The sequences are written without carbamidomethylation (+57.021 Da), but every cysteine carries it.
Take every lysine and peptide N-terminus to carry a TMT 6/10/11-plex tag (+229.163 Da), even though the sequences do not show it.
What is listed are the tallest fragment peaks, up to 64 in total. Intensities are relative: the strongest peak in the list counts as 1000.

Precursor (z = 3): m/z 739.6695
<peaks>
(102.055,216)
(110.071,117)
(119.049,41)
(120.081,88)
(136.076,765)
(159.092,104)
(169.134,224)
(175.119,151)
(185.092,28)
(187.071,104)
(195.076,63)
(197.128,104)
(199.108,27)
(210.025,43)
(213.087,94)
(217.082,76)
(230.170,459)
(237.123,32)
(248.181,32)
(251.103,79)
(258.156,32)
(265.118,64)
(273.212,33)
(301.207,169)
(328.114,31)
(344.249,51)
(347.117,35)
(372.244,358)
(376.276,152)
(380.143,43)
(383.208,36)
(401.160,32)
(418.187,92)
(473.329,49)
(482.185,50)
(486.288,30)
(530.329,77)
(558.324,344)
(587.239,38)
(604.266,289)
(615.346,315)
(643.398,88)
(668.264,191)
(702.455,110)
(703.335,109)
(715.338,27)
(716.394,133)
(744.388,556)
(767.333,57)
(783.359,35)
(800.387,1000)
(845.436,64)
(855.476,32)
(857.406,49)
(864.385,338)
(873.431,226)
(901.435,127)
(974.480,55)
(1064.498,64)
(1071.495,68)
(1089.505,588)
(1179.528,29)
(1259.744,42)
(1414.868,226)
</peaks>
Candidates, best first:
  AAWGEETDYTPVWCM(+15.99)R, almost certain
Mods: oxidation on M15; Chemical formula: C95[13C]4H142N23[15N]O30S2; Monoisotopic mass: 2215.9870 Da; Precursor mass error: -0.1 ppm; Explained intensity: 84%; Bonds covered: 13 of 15; Taxon: Homo sapiens; Measured neutral mass: 2215.987 Da
Marked peaks: 175.12 y1; 482.19 y3; 668.26 y4; 767.33 y5; 864.39 y6; 301.21 b1; 372.24 b2; 558.32 b3; 615.35 b4; 744.39 b5; 873.43 b6; 974.48 b7; 1089.51 b8; 258.16 y2-64; 418.19 y3-64; 604.27 y4-64; 703.34 y5-64; 800.39 y6-64; 901.44 y7-64; 1064.50 y8-64; 1179.53 y9-64; 1071.50 b8-18; 273.21 a1; 344.25 a2; 530.33 a3; 716.39 a5; 845.44 a6; 169.13 internal-PV-28; 187.07 internal-GE; 197.13 internal-PV; 199.11 internal-TP; 217.08 internal-TD; 237.12 internal-YT-28; 265.12 internal-YT; 347.12 internal-WC; 380.14 internal-TDY; 383.21 internal-PVW; 102.06 imm E; 136.08 imm Y; 159.09 imm W; 230.17 intact tag

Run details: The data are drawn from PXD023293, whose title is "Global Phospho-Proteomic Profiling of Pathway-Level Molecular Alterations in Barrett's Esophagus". Origin (species): Homo sapiens. Enzyme: trypsin. Acquisition instrument: Q Exactive HF-X. Fragment peaks have been charge-reduced to 1+ wherever their charge could be determined.